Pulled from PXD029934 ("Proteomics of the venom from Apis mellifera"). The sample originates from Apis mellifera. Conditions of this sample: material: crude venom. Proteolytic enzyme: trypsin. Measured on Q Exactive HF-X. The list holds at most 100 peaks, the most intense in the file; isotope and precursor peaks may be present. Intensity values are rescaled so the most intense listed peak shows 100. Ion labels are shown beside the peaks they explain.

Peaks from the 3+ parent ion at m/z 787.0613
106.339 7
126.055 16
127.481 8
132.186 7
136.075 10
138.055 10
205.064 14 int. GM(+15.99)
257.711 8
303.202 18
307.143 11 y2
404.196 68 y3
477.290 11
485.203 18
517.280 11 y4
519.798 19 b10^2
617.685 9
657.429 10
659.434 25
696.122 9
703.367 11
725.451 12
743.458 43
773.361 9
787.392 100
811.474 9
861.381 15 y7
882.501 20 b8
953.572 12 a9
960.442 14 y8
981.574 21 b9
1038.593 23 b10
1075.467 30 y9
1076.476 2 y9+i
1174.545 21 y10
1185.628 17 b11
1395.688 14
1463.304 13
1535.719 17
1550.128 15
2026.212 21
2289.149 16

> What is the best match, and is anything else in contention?
VEIRPLSSVGM(+15.99)VDVNDDLPC(+57.02)K
How sure: 99%